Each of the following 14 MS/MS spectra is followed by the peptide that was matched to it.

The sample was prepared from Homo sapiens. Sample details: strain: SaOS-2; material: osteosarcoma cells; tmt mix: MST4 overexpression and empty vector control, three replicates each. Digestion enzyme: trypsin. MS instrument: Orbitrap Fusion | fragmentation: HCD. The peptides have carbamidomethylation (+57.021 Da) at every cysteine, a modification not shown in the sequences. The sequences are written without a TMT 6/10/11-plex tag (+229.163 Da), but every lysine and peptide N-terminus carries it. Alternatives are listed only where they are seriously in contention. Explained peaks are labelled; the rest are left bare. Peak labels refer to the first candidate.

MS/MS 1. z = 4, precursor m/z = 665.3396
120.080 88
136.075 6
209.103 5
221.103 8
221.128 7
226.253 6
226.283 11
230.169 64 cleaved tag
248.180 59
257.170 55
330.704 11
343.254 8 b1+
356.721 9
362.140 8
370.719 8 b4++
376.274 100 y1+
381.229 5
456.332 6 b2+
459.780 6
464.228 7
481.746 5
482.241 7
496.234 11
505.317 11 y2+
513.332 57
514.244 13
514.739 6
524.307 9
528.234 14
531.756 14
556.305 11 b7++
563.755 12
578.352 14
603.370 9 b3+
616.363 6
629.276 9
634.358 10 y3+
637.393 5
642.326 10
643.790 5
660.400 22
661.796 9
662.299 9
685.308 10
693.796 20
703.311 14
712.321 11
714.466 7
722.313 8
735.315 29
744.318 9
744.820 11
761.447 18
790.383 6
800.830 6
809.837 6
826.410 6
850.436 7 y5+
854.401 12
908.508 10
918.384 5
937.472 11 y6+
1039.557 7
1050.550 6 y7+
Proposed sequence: LLM[+15.9949]HLEEMQHTISTDEEK (confident)

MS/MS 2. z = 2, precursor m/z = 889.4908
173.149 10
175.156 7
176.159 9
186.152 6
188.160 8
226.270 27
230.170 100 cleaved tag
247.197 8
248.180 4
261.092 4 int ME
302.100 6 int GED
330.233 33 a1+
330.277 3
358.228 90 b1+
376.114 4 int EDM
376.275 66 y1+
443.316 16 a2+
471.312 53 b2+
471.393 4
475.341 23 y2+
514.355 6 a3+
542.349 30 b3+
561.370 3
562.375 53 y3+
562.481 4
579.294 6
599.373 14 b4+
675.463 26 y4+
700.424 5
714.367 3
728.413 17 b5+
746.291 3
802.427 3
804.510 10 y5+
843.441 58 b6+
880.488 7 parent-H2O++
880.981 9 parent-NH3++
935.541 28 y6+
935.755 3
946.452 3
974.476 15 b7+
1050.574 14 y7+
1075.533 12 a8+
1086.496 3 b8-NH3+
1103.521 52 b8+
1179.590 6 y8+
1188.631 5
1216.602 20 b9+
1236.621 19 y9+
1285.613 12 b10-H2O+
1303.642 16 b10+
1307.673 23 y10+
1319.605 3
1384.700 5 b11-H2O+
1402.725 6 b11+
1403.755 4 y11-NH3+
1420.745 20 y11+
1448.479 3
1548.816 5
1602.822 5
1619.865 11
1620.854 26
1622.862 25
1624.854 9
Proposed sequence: QLAGEDMEISVK (confident)

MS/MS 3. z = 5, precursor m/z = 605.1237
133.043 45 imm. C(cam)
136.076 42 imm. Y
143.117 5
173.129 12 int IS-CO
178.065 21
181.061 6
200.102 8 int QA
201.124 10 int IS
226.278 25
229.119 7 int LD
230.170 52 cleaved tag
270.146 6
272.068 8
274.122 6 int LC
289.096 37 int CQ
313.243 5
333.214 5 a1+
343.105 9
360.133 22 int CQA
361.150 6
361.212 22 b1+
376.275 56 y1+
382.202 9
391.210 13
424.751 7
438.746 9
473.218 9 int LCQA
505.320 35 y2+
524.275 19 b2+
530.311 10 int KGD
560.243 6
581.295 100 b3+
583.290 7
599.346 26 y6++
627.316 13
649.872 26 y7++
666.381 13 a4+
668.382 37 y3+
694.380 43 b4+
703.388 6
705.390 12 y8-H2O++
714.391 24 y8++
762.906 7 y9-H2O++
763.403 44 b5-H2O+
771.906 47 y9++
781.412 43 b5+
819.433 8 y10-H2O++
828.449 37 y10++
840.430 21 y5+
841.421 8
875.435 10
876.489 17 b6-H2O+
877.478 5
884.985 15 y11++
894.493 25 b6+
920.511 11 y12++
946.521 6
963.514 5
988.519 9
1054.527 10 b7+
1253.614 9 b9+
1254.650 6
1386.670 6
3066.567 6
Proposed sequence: MYGISLCQAILDETKGDYEK (confident)

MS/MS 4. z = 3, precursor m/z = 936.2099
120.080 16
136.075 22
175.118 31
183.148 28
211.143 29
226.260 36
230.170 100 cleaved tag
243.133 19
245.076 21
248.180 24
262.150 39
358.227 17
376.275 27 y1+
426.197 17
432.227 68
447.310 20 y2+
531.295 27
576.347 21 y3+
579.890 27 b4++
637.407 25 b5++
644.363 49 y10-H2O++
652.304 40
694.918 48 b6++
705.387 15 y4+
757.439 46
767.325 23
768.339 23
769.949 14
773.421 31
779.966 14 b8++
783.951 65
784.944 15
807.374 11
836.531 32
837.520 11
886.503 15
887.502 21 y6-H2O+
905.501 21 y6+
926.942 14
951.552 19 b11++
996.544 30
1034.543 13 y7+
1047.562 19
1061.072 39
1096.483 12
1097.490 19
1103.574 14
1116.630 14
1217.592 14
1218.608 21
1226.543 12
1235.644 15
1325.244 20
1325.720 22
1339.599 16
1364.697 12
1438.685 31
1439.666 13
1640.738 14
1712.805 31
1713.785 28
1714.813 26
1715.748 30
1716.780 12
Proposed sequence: KKVDDDLGTIESLEEAK (confident)

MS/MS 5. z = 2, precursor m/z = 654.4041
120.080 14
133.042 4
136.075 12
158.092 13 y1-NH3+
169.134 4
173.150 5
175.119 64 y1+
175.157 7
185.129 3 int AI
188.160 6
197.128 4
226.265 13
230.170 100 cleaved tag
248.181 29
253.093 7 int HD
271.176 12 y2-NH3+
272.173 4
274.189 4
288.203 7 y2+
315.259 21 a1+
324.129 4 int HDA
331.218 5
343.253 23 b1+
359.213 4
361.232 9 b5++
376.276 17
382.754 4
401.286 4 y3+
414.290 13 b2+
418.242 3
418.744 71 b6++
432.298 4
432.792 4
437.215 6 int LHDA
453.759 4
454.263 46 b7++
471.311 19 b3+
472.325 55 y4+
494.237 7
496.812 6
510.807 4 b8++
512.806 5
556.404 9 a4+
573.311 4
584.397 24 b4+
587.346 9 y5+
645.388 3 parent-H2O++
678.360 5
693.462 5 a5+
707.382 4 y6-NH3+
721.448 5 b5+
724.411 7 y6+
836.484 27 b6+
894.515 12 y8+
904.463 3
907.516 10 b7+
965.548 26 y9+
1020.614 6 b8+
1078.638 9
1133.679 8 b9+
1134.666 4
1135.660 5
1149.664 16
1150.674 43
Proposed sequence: LAGLHDAILR (confident)

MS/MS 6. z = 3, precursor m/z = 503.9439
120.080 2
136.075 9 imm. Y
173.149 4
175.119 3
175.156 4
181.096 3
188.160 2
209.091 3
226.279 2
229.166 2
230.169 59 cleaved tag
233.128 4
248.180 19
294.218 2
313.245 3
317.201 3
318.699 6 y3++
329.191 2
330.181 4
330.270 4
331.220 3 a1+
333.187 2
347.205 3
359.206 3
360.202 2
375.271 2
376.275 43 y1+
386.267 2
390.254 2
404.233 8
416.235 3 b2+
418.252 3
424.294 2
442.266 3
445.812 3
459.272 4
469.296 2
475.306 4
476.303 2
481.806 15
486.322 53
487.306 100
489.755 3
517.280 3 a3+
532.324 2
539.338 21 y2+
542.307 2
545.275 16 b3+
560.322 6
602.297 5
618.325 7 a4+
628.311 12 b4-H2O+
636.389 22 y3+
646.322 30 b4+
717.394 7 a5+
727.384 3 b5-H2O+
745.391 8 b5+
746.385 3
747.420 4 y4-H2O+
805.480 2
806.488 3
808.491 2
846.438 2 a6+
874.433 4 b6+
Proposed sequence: EGETVEPYK (confident)

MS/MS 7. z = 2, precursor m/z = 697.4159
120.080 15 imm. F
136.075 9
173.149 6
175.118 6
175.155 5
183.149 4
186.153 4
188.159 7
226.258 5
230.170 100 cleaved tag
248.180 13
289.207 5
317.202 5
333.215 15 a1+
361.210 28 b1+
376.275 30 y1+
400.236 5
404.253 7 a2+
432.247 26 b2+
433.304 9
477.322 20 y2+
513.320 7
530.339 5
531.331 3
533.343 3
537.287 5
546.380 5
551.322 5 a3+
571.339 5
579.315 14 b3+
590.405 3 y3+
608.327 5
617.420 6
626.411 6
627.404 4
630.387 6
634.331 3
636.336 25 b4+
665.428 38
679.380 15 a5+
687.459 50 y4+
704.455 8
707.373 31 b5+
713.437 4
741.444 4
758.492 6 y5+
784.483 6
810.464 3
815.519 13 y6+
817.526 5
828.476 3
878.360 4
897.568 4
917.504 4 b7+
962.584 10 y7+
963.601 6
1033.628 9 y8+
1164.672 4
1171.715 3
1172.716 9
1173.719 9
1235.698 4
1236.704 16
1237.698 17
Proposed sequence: MAFGAPLTK (confident)

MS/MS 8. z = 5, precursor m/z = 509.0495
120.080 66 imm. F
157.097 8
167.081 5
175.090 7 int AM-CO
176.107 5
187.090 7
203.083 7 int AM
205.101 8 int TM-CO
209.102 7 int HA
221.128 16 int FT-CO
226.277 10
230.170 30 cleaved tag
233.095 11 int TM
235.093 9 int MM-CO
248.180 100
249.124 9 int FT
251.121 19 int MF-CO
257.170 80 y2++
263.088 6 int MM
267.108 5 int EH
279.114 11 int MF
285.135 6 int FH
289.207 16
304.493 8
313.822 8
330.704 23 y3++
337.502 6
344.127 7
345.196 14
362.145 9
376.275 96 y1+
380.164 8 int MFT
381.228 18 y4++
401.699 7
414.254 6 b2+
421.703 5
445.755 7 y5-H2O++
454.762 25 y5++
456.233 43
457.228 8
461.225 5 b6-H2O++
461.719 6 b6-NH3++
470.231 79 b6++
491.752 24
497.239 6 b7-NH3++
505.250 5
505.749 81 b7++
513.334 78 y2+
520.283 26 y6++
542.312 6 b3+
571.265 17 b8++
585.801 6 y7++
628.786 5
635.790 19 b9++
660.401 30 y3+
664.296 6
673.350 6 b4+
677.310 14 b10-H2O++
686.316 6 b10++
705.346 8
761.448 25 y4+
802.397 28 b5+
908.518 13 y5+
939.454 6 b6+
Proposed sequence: PSQMEHAMETMMFTFHK (confident)

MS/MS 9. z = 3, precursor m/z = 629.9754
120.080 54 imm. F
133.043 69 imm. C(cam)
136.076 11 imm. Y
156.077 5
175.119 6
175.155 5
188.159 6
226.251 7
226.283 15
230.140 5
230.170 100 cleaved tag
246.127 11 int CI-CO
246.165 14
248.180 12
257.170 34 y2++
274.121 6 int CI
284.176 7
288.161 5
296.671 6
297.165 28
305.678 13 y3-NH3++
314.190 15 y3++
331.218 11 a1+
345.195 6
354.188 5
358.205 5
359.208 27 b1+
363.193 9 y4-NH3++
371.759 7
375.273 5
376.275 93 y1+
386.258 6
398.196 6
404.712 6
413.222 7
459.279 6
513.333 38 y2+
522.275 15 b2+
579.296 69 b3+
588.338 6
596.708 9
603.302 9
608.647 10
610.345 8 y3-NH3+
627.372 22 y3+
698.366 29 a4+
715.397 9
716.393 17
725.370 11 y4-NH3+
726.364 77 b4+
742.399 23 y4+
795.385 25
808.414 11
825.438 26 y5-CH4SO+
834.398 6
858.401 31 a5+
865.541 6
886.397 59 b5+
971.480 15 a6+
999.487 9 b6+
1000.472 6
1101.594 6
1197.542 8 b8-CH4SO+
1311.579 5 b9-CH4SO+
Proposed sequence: EYGFCIM[+15.9949]DNHK (confident)

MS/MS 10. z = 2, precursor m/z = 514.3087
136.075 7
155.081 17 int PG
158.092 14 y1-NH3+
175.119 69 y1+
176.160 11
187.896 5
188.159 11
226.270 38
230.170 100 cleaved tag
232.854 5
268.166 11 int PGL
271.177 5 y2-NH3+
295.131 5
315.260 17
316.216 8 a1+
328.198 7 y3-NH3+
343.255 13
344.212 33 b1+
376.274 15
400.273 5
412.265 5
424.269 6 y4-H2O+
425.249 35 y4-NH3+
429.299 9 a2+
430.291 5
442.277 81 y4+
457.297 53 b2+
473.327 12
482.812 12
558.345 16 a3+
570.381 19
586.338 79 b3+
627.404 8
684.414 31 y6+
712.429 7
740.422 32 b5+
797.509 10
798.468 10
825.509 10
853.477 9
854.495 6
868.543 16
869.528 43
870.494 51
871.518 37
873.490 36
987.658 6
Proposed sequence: NLEPGLR (fairly confident)

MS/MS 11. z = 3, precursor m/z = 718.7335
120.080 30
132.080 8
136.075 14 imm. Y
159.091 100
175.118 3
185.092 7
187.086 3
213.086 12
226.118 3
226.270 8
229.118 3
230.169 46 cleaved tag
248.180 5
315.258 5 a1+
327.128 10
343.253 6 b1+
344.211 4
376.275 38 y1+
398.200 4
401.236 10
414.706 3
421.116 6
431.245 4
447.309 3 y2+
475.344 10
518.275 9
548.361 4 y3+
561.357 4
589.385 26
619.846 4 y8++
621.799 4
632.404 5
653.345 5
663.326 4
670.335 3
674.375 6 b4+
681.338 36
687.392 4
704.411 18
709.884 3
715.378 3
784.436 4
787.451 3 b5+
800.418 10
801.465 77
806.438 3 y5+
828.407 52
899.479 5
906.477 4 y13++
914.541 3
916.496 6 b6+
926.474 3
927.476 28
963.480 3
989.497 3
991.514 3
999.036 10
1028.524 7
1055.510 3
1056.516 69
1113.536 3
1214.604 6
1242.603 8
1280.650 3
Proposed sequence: IMEAIELYREETAK (fairly confident)

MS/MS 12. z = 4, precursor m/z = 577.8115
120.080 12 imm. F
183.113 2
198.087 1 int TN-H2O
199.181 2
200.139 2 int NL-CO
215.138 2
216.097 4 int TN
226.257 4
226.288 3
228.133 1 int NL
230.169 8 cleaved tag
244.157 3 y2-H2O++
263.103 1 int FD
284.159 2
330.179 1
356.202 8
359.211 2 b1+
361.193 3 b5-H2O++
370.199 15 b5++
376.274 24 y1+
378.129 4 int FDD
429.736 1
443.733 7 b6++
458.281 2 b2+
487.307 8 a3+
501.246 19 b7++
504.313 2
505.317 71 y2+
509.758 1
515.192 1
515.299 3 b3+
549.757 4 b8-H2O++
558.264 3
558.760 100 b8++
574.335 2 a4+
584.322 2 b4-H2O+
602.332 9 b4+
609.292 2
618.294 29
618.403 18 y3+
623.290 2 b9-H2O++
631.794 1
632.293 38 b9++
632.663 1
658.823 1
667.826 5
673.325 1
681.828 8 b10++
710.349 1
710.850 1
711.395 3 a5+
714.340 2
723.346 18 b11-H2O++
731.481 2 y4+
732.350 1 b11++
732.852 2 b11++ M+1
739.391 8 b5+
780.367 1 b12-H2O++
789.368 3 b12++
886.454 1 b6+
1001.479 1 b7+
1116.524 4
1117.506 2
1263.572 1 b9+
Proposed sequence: EVGSHFDDFVTNLIEK (confident)

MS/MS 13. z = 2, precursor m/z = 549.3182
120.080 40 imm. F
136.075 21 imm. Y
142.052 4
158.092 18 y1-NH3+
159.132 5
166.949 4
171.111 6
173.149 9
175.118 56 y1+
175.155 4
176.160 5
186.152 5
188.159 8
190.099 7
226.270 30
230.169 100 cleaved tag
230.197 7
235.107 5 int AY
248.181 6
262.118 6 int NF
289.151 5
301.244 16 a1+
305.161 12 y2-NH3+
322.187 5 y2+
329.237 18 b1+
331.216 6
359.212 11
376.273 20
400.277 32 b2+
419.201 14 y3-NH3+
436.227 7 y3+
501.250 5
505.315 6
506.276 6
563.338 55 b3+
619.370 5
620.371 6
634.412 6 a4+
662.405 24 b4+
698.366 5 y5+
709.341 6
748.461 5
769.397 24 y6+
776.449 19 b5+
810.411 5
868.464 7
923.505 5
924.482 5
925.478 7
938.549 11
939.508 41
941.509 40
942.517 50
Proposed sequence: VAYVNFR (confident)

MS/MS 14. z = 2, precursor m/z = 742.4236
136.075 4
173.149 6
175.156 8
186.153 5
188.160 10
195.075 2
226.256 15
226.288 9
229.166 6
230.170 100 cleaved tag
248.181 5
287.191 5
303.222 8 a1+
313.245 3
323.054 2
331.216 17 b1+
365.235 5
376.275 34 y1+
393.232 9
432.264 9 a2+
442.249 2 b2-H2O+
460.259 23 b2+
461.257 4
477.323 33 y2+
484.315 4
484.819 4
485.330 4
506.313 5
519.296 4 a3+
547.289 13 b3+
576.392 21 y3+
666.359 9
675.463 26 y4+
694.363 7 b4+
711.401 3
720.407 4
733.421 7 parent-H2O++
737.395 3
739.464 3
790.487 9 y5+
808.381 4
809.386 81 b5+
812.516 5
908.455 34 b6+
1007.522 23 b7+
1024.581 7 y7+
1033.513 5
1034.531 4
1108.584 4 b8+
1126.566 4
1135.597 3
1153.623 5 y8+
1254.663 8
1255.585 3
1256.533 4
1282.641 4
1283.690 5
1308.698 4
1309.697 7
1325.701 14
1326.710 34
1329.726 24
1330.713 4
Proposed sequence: TESFDVVTK (confident)